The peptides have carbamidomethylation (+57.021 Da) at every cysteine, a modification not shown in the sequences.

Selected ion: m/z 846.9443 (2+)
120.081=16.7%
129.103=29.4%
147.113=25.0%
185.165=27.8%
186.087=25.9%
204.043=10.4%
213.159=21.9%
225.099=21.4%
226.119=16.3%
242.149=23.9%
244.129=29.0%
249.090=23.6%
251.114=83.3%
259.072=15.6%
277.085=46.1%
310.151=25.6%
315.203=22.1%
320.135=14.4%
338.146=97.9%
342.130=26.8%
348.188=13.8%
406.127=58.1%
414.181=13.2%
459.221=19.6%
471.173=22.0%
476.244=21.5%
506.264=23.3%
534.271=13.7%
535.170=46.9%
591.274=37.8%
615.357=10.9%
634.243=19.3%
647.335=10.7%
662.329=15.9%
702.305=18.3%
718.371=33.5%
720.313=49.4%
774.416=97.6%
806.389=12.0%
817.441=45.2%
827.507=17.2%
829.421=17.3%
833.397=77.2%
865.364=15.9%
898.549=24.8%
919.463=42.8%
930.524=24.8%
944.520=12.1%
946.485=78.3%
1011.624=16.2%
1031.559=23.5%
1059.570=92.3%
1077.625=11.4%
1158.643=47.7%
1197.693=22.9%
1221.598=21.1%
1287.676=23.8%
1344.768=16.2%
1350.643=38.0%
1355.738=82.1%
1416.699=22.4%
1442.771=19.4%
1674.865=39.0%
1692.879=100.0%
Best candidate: (+42.01)-AHSPVQSGLPGMQTLK
Certainty: 99%
Mods: acetylation on the N-terminus; Chemical formula: C73H121N21O23S; Error: +4.5 ppm; Backbone bonds with an ion: 8 of 15; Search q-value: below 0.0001; Protein match: Serine/threonine-protein kinase 24 (Stk24, B0LT89); Neutral mass: 1691.874 Da
Matched peaks:
- 147.113: y_1 +K
- 774.416: y_7
- 944.520: y_9 +GL
- 1031.559: y_10 +S
- 1355.738: y_13 +PVQ
- 1442.771: y_14 +S
- 251.114: b_2 +(+42.01)-AH
- 338.146: b_3 +S
- 534.271: b_5 +PV
- 662.329: b_6 +Q
- 806.389: b_8 +SG
- 919.463: b_9 +L
- 129.103: y_1-H2O
- 320.135: b_3-H2O
- 310.151: a_3
- 1692.879: precursor
- 414.181: int PGMQ
Likely co-fragmented peptide: M(+15.99)EEEVLLLEDQNSK/2 at m/z 846.90, with b_2 277.085, y_3 348.188, b_3 406.127, y_4 476.244, b_4 535.170, y_5 591.274, b_5 634.243, y_6 720.313, y_7 833.397, y_8 946.485, y_9 1059.570, y_10 1158.643, y_11 1287.676

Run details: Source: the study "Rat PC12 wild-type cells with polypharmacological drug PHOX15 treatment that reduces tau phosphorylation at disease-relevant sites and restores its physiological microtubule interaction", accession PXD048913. The sample derives from Rattus norvegicus. NGF-differentiated PC12 cells were lysed in 8 M urea, reduced, alkylated and digested with trypsin/Lys-C; phosphopeptides were enriched with TiO2. Nano-LC on a PepMap C18 column, 180 min gradient, Q Exactive, label-free quantification. The peptides result from digestion with trypsin. Spectra were acquired on Q Exactive.